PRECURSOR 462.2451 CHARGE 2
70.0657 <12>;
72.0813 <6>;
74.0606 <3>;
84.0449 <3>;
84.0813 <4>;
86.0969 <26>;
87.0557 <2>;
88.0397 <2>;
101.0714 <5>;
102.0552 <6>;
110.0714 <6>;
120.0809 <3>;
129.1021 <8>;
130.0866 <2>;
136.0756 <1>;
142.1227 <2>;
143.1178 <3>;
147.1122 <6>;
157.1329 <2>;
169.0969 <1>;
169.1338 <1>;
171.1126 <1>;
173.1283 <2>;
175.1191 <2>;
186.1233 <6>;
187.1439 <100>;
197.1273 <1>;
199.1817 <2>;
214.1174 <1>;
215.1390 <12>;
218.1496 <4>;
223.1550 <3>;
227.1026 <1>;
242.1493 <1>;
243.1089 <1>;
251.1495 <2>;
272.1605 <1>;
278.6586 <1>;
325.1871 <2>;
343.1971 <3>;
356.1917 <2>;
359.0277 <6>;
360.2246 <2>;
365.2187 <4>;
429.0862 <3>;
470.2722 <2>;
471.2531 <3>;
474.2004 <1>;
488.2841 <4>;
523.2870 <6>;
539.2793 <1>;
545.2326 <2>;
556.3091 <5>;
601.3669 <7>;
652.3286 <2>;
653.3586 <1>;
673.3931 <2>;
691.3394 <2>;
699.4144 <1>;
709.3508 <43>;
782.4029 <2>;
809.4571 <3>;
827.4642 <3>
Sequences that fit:
#1 TIGEGTFAK - 99%
Mods: none
Molecular formula: C41H66N10O14
Error: -0.4 ppm
Share of listed intensity explained: 67%
Bonds covered: 6 of 8
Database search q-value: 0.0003
Stretches of unproven order: T1-I2, G5-T6
Labelled peaks:
mz,ion
147.1122,y1+
218.1496,y2+
365.2187,y3+
523.2870,y5+
652.3286,y6+
709.3508,y7+
215.1390,b2+
272.1605,b3+
129.1021,y1-H2O+
130.0866,y1-NH3+
691.3394,y7-H2O+
197.1273,b2-H2O+
74.0606,a1+
187.1439,a2+
143.1178,int(IG-CO)
171.1126,int(IG)
84.0449,imm(E-H2O)
84.0813,imm(K-NH3)
86.0969,imm(L/I)
102.0552,imm(E)
120.0809,imm(F)

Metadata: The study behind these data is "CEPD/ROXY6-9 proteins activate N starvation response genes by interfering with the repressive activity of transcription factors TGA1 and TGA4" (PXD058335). Organism: Arabidopsis thaliana. The proteins were cleaved with trypsin. Tandem mass spectra were obtained on Q Exactive HF. Charge deconvolution was applied to those fragments whose charge was readable.